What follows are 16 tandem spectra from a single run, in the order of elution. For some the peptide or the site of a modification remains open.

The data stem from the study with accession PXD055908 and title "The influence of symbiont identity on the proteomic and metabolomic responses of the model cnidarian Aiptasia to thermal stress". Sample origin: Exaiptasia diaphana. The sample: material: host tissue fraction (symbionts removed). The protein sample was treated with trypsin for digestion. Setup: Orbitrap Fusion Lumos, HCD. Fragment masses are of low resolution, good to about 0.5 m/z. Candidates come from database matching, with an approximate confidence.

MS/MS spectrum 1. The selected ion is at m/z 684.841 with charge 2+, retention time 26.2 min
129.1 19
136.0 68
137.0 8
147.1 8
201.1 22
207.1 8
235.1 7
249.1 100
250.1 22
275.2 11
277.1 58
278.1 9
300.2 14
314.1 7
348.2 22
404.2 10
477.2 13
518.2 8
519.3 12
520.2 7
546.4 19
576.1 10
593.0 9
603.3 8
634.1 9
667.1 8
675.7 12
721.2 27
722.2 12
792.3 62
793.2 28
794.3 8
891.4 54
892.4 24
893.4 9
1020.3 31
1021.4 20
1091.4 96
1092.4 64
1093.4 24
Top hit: YLAEVASDDEKK with an M+1 precursor
Confidence in the match: confident
Molecular formula: C59H94N14O23
Explained peaks: 147.1 [y1] | 275.2 [y2] | 404.2 [y3] | 519.3 [y4] | 634.1 [y5] | 721.2 [y6] | 792.3 [y7] | 891.4 [y8] | 1020.3 [y9] | 1091.4 [y10] | 546.4 [y10²⁺] | 277.1 [b2] | 348.2 [b3] | 477.2 [b4] | 576.1 [b5] | 129.1 [y1-H2O] | 249.1 [a2] | 722.2 [y6 M+1] | 793.2 [y7 M+1] | 892.4 [y8 M+1] | 1021.4 [y9 M+1] | 1092.4 [y10 M+1]

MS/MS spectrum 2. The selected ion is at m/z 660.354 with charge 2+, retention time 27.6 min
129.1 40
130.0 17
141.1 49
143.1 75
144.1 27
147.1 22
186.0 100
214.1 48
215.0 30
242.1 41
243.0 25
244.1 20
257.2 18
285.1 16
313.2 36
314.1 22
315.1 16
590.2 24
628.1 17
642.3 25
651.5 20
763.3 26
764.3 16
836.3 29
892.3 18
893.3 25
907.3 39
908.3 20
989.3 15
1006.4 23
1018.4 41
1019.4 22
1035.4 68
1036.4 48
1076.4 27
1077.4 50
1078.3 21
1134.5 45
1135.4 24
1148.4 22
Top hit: [Carbamidomethyl]-KVQAFVEENAK
Confidence in the match: tentative
Next best: K[Carbamidomethyl]VQAFVEENAK, tentative
The fragments leave the site open.
Explained peaks, assuming the first: 147.1 [y1] | 590.2 [y5] | 836.3 [y7] | 907.3 [y8] | 1035.4 [y9] | 1134.5 [y10] | 186.0 [b1] | 285.1 [b2] | 129.1 [y1-H2O] | 1018.4 [y9-NH3] | 257.2 [a2] | 651.5 [p-H2O²⁺] | 908.3 [y8 M+1] | 1019.4 [y9-NH3 M+1] | 1036.4 [y9 M+1] | 1135.4 [y10 M+1]

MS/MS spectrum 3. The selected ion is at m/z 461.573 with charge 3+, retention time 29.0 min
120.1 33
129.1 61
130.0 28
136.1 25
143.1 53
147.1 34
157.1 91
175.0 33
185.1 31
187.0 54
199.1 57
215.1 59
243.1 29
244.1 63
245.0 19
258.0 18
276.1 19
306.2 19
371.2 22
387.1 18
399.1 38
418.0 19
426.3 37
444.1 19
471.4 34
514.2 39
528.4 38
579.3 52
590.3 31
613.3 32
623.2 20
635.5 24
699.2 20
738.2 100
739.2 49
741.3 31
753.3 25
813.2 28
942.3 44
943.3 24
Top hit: LTIIENSGEGH[Carbamidomethyl]R
Confidence in the match: leaning
Explained peaks: 175.0 [y1] | 185.1 [y2²⁺] | 426.3 [y3] | 699.2 [y6] | 813.2 [y7] | 942.3 [y8] | 471.4 [y8²⁺] | 528.4 [y9²⁺] | 635.5 [y11²⁺] | 215.1 [b2] | 157.1 [y1-H2O] | 753.3 [b7-H2O] | 187.0 [a2] | 943.3 [y8 M+1]

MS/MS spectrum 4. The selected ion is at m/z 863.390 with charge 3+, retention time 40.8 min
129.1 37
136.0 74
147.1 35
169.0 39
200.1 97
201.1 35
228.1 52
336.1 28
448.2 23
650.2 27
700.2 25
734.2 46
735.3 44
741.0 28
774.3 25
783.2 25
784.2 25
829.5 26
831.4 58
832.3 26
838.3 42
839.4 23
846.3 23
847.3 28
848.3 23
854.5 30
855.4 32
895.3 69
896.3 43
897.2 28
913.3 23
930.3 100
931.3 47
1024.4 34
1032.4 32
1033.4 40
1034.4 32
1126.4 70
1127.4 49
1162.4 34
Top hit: KQEEGQTEPVYGGC[Carbamidomethyl]EGPNAM[Oxidation]YVK with an M+1 precursor
Confidence in the match: fairly confident
Molecular formula: C109H167N29O40S2
Explained peaks: 147.1 [y1] | 838.3 [y7] | 895.3 [y8] | 448.2 [y8²⁺] | 1024.4 [y9] | 650.2 [y12²⁺] | 829.5 [y15²⁺] | 129.1 [b2²⁺] | 700.2 [b6] | 930.3 [b8] | 1126.4 [b10] | 847.3 [b15²⁺] | 228.1 [y2-H2O] | 783.2 [b7-H2O] | 913.3 [b8-NH3] | 1162.4 [b21-H2O²⁺] | 136.0 [immonium Y] | 839.4 [y7 M+1] | 896.3 [y8 M+1] | 931.3 [b8 M+1] | 1127.4 [b10 M+1]

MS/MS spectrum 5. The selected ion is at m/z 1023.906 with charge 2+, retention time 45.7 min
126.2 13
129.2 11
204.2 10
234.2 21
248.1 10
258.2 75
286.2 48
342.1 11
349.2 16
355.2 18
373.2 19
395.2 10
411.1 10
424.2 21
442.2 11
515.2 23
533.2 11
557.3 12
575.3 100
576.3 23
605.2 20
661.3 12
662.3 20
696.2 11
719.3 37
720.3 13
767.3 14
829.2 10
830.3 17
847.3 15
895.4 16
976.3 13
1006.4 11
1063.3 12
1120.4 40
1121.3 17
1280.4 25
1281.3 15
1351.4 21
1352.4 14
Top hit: [Carbamidomethyl]-DLSC[Carbamidomethyl]YAC[Carbamidomethyl]GSEQGSPEDSK
Confidence in the match: tentative
Next best: D[Carbamidomethyl]LSC[Carbamidomethyl]YAC[Carbamidomethyl]GSEQGSPEDSK, doubtful
The fragments leave the site open.
Explained peaks, assuming the first: 234.2 [y2] | 349.2 [y3] | 575.3 [y5] | 662.3 [y6] | 719.3 [y7] | 847.3 [y8] | 976.3 [y9] | 1063.3 [y10] | 1120.4 [y11] | 1280.4 [y12] | 1351.4 [y13] | 286.2 [b2] | 373.2 [b3] | 533.2 [b4] | 696.2 [b5] | 767.3 [b6] | 557.3 [y5-H2O] | 830.3 [y8-NH3] | 355.2 [b3-H2O] | 515.2 [b4-H2O] | 258.2 [a2] | 576.3 [y5 M+1] | 720.3 [y7 M+1] | 1121.3 [y11 M+1] | 1281.3 [y12 M+1] | 1352.4 [y13 M+1]

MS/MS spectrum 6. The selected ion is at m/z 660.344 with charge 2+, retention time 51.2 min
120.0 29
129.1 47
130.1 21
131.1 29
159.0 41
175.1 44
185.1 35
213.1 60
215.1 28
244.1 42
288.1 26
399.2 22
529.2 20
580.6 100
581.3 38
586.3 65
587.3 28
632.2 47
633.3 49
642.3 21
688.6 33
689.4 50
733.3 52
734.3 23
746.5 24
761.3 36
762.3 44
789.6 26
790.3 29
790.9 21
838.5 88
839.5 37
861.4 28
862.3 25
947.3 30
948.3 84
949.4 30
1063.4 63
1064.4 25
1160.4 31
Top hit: ELNTQFPNSIR with an M+1 precursor
Confidence in the match: fairly confident
Molecular formula: C57H91N17O19
Explained peaks: 175.1 [y1] | 288.1 [y2] | 861.4 [y7] | 215.1 [a2] | 586.3 [y5 or b5] | 733.3 [y6 or b6] | 120.0 [immonium F]

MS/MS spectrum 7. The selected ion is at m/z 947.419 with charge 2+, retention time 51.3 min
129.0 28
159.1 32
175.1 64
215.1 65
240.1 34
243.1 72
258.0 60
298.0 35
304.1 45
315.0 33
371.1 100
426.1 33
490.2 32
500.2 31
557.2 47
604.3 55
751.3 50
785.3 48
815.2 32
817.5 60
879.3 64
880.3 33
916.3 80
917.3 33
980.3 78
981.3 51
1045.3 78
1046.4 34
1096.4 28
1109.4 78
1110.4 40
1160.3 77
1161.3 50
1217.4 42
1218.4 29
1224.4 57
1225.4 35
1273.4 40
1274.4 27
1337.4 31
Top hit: unknown

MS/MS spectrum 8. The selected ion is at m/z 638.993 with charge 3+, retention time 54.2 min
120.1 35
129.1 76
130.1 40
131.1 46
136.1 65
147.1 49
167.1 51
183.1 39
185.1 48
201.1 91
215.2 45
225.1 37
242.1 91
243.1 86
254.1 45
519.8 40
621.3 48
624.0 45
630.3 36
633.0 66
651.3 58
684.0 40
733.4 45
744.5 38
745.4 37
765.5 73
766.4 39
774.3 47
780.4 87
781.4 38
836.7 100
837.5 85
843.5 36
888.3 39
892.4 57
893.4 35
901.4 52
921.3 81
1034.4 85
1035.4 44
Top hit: LQLAELENDNEIRNDK with an M+1 precursor
Confidence in the match: confident
Molecular formula: C79H132N24O31
Explained peaks: 147.1 [y1] | 774.3 [y6] | 888.3 [y7] | 624.0 [y10²⁺] | 780.4 [y13²⁺] | 836.7 [y14²⁺] | 901.4 [y15²⁺] | 242.1 [b2] | 129.1 [y1-H2O] | 633.0 [p-H2O³⁺]

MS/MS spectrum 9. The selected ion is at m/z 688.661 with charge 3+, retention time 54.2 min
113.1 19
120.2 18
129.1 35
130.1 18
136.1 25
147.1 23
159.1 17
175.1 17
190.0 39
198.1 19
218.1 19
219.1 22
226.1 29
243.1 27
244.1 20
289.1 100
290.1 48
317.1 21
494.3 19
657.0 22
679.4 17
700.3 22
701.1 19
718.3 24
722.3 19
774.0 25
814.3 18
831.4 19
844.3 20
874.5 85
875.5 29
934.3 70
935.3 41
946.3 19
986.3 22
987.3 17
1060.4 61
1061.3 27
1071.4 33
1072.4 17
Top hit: [Carbamidomethyl]-C[Carbamidomethyl]VSNFTQVHPDYGNGIAK
Confidence in the match: leaning
Explained peaks: 147.1 [y1] | 218.1 [y2] | 722.3 [y7] | 934.3 [y9] | 1071.4 [y10] | 700.3 [y13²⁺] | 774.0 [y14²⁺] | 831.4 [y15²⁺] | 874.5 [y16²⁺] | 317.1 [b2] | 129.1 [y1-H2O] | 190.0 [a1] | 289.1 [a2] | 120.2 [immonium F] | 136.1 [immonium Y] | 935.3 [y9 M+1] | 1072.4 [y10 M+1]

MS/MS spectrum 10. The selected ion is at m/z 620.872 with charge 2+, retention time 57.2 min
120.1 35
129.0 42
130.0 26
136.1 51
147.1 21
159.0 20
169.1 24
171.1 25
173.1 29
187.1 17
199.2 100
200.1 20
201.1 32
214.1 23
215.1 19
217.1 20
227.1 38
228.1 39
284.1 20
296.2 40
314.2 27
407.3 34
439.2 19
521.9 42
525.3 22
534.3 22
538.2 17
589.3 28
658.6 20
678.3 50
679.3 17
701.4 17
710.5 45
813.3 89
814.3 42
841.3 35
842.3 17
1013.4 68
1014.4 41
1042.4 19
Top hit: LISLPQNVVEK with an M+1 precursor
Confidence in the match: leaning
Explained peaks: 147.1 [y1] | 813.3 [y7] | 407.3 [y7²⁺] | 1013.4 [y9] | 227.1 [b2] | 314.2 [b3] | 129.0 [y1-H2O] | 296.2 [b3-H2O] | 199.2 [a2] | 814.3 [y7 M+1] | 1014.4 [y9 M+1]

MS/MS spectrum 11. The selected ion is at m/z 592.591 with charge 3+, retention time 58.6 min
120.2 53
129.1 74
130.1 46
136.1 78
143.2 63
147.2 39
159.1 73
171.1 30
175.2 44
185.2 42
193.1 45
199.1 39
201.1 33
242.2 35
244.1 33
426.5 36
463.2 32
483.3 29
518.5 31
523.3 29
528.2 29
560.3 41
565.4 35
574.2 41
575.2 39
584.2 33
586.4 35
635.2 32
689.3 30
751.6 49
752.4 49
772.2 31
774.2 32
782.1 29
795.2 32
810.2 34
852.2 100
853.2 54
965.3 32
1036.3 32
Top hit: WEM[Oxidation]LYAIGC[Carbamidomethyl]C[Carbamidomethyl]YHR with an M+1 precursor
Confidence in the match: confident
Molecular formula: C78H111N21O21S3
Explained peaks: 175.2 [y1] | 635.2 [y4] | 795.2 [y5] | 852.2 [y6] | 426.5 [y6²⁺] | 965.3 [y7] | 483.3 [y7²⁺] | 1036.3 [y8] | 518.5 [y8²⁺] | 463.2 [b3] | 810.2 [b6] | 586.4 [p-H2O³⁺] | 136.1 [immonium Y] | 159.1 [immonium W] | 853.2 [y6 M+1]

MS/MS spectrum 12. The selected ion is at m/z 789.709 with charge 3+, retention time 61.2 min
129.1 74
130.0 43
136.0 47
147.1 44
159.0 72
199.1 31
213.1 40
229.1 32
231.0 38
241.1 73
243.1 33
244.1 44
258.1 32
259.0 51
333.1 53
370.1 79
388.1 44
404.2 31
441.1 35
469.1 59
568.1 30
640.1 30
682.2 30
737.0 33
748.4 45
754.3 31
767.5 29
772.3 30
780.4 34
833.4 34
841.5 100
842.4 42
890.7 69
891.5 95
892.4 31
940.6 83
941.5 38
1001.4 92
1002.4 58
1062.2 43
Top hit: EEEVVVWNENHPTNGEVAWK with an M+1 precursor
Confidence in the match: confident
Molecular formula: C105H152N28O35
Explained peaks: 147.1 [y1] | 333.1 [y2] | 404.2 [y3] | 1001.4 [y9] | 748.4 [y13²⁺] | 841.5 [y14²⁺] | 890.7 [y15²⁺] | 940.6 [y16²⁺] | 259.0 [b2] | 388.1 [b3] | 129.1 [y1-H2O] | 231.0 [a2] | 159.0 [immonium W] | 1002.4 [y9 M+1]

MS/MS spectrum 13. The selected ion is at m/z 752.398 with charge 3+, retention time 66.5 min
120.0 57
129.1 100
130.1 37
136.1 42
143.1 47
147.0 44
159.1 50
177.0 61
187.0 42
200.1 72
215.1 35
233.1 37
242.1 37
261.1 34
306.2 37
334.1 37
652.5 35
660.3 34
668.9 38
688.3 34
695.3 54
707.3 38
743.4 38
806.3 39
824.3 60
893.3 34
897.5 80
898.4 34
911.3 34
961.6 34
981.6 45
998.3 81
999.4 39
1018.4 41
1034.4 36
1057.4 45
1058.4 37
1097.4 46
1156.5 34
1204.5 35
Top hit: [Carbamidomethyl]-FEKPFSNEGKDLVVQFSVK
Confidence in the match: leaning
Next best: FE[Carbamidomethyl]KPFSNEGKDLVVQFSVK, doubtful
The fragments leave the site open.
Explained peaks, assuming the first: 147.0 [y1] | 707.3 [y6] | 806.3 [y7] | 1034.4 [y9] | 897.5 [y16²⁺] | 961.6 [y17²⁺] | 334.1 [b2] | 668.9 [b11²⁺] | 824.3 [b14²⁺] | 129.1 [y1-H2O] | 177.0 [a1] | 306.2 [a2] | 120.0 [immonium F]

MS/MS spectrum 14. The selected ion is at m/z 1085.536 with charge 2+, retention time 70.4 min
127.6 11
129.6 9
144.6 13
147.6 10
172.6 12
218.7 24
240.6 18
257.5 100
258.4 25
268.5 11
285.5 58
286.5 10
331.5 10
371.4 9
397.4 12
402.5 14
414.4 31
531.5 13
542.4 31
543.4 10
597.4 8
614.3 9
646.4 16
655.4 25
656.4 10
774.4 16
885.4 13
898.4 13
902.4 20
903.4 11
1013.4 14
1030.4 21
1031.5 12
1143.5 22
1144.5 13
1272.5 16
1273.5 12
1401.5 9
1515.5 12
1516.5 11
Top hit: [Carbamidomethyl]-NIEQLNEELQQQDEAIAK
Confidence in the match: leaning
Explained peaks: 331.5 [y3] | 402.5 [y4] | 531.5 [y5] | 646.4 [y6] | 774.4 [y7] | 902.4 [y8] | 1030.4 [y9] | 1143.5 [y10] | 1272.5 [y11] | 1401.5 [y12] | 1515.5 [y13] | 285.5 [b2] | 414.4 [b3] | 542.4 [b4] | 655.4 [b5] | 898.4 [b7] | 885.4 [y8-NH3] | 1013.4 [y9-NH3] | 397.4 [b3-NH3] | 543.4 [b4 M+1] | 656.4 [b5 M+1] | 903.4 [y8 M+1] | 1031.5 [y9 M+1] | 1144.5 [y10 M+1] | 1273.5 [y11 M+1] | 1516.5 [y13 M+1]

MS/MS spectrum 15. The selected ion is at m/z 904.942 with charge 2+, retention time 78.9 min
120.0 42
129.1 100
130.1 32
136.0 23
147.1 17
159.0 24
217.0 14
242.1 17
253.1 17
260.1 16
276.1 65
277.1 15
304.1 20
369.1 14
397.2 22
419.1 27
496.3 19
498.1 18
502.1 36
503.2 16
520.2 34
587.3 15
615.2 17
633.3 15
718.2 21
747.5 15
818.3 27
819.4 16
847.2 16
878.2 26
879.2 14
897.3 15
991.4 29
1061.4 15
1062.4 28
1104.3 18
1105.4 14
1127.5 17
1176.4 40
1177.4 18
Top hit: [Carbamidomethyl]-VFDTINALC[Carbamidomethyl]DEDLVK
Confidence in the match: leaning
Explained peaks: 147.1 [y1] | 718.2 [y6] | 878.2 [y7] | 991.4 [y8] | 496.3 [y8²⁺] | 1062.4 [y9] | 1176.4 [y10] | 304.1 [b2] | 419.1 [b3] | 520.2 [b4] | 633.3 [b5] | 747.5 [b6] | 818.3 [b7] | 502.1 [b4-H2O] | 615.2 [b5-H2O] | 129.1 [a1] | 276.1 [a2] | 120.0 [immonium F] | 503.2 [b4-H2O M+1] | 819.4 [b7 M+1] | 879.2 [y7 M+1] | 1177.4 [y10 M+1]

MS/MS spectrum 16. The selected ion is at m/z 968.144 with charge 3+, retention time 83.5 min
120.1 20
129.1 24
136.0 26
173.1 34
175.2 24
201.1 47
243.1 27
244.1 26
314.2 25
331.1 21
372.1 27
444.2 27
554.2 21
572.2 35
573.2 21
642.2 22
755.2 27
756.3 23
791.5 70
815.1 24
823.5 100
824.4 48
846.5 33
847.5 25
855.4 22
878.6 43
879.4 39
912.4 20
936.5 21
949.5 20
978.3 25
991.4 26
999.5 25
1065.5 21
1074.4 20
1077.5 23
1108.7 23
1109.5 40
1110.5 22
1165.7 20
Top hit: SLIEEISDQLQPADSHM[Oxidation]NFQGVVTAR with an M+1 precursor
Confidence in the match: fairly confident
Molecular formula: C123H197N35O44S
Explained peaks: 175.2 [y1] | 991.4 [y9] | 823.5 [y15²⁺] | 1065.5 [y19²⁺] | 1165.7 [y21²⁺] | 201.1 [b2] | 314.2 [b3] | 572.2 [b5] | 444.2 [b8²⁺] | 878.6 [y16-H2O²⁺] | 554.2 [b5-H2O] | 1077.5 [b19-H2O²⁺] | 173.1 [a2] | 999.5 [y18-NH3²⁺ or y18-H2O²⁺] | 120.1 [immonium F]